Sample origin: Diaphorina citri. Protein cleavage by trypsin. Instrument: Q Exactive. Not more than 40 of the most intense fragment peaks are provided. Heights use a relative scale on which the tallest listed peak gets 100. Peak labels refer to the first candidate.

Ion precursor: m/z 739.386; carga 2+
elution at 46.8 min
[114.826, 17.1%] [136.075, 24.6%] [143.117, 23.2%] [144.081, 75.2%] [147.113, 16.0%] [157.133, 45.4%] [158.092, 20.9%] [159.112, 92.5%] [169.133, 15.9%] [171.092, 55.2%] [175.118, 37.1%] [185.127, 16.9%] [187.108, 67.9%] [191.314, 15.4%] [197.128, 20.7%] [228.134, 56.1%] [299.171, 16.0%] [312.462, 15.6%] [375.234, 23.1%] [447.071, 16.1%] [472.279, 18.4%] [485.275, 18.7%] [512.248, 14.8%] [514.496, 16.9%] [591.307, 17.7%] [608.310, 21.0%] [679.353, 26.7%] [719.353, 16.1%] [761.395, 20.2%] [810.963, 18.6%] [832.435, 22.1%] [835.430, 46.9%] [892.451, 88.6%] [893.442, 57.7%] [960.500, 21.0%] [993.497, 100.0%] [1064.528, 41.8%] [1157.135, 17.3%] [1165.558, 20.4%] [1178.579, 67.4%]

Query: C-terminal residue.
Arginine [R].

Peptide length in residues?
Length: 14 residues.

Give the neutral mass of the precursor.
A neutral mass of 1476.757 Da follows from (m/z − 1.00728) × 2.

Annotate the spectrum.
175.118: y1
375.234: y3
591.307: y5
835.430: y7
892.451: y8
993.497: y9
1064.528: y10
1178.579: y11
187.108: b2
485.275: b5
158.092: y1-NH3
159.112: a2
228.134: int. IN
299.171: int. INA

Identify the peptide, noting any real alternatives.
1) SVINATGPFTDSIR (prob. 0.99)

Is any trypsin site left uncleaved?
None.

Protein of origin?
Glycerol-3-phosphate dehydrogenase (LOC103507480, A0A3Q0IP96), residues 279 to 292.